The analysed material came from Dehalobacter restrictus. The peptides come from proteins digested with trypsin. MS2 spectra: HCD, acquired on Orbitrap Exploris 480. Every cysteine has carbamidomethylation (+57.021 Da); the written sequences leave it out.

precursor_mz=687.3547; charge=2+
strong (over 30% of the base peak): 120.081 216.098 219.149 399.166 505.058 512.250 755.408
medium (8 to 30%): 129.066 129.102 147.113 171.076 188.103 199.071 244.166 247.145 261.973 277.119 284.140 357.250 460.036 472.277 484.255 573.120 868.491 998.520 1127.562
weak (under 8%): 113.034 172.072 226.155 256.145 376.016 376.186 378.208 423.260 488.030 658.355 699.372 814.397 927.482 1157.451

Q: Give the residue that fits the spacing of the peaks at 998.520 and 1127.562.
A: Delta = 129.042; match: glutamate (E) (residue mass 129.043).

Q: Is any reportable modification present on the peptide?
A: None.

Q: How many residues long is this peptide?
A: 11 amino acid residues.

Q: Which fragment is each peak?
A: y1 +K = 147.113 | y3 +YL = 423.260 | y5 +FE = 699.372 | y6 +D = 814.397 | y7 +L = 927.482 | y8 +A = 998.520 | y9 +E = 1127.562 | b2 +VF = 247.145 | b3 +E = 376.186 | y1-H2O = 129.102 | a2 = 219.149 | imm F = 120.081

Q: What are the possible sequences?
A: VFEALDFEYLK (99%)